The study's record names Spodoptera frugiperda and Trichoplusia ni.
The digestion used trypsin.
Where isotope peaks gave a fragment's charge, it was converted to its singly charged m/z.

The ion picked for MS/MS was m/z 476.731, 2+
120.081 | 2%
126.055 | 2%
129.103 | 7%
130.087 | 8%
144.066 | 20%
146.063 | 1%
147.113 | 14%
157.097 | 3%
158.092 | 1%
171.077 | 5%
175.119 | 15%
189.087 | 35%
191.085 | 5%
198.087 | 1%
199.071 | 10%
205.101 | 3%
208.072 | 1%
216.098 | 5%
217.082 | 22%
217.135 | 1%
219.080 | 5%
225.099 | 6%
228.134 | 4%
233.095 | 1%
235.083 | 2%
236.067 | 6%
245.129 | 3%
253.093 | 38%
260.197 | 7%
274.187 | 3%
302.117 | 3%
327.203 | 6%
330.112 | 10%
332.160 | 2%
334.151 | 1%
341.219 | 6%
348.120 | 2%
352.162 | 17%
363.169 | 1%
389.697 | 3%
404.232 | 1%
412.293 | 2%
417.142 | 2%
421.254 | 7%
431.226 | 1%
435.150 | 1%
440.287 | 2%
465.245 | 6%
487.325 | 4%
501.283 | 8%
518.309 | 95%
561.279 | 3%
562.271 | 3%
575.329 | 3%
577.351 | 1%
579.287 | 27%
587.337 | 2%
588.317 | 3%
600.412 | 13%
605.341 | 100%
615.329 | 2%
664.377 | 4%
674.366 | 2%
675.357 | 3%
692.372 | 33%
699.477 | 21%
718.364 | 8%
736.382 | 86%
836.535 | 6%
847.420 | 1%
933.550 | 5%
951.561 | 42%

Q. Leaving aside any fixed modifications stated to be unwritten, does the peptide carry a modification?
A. None.

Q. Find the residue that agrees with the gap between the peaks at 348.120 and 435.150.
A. A residue mass of 87.032, that of serine (S), matches the observed gap of 87.030.

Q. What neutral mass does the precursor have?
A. Multiplying (m/z − 1.00728) by 2 gives a neutral mass of 951.447 Da.

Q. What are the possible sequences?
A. DTMSPFVR
Conf.: 0.99

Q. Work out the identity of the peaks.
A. 175.119: y1 | 274.187: y2 | 421.254: y3 | 518.309: y4 | 605.341: y5 | 736.382: y6 | 217.082: b2 | 348.120: b3 | 435.150: b4 | 158.092: y1-NH3 | 404.232: y3-NH3 | 501.283: y4-NH3 | 588.317: y5-NH3 | 199.071: b2-H2O | 330.112: b3-H2O | 417.142: b4-H2O | 189.087: a2 | 191.085: internal MS-CO | 205.101: internal TM-CO | 217.135: internal PF-CO | 219.080: internal MS | 233.095: internal TM | 245.129: internal PF | 332.160: internal SPF | 431.226: internal SPFV | 120.081: Imm-F

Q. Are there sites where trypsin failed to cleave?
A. No, none.

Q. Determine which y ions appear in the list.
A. y1, y2, y3, y4, y5 and y6.

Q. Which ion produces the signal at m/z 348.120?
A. m/z 348.120 = b3; the first 3 residues (DTM), charge 1+.

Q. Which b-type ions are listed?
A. b2, b3 and b4.